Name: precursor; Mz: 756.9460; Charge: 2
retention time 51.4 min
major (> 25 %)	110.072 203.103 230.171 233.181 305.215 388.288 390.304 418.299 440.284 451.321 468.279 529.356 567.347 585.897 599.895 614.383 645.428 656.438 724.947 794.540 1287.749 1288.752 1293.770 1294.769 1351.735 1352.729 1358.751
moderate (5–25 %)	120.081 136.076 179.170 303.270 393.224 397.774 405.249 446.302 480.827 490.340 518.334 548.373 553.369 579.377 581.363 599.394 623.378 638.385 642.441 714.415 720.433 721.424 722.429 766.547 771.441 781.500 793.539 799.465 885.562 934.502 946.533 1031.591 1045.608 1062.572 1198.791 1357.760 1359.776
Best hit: [+304.2071]-YVFGYQK[+304.2071]
Conf.: 0.90
Alternative assignments: nothing close
Modifications: a TMTpro tag on the N-terminus and a TMTpro tag on K7
Formula: C61[13C]14H111N11[15N]4O17
Theoretical neutral mass: 1511.8633 Da
Share of listed intensity explained: 23%
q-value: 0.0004
Species: Homo sapiens
Measured neutral mass: 1511.877 Da
Assigned peaks:
immonium F: 120.081
immonium Y: 136.076
whole tag: 305.215
a1: 440.284
y1: 451.321
b1: 468.279
b2: 567.347
y2: 579.377
b3: 714.415
b4: 771.441
y4: 799.465
b5: 934.502
y5: 946.533
y6: 1045.608

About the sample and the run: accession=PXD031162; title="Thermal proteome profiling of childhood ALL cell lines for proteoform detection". Taxonomy: Homo sapiens. Protease used: trypsin. Mass spectrometer Q Exactive HF, fragmentation HCD.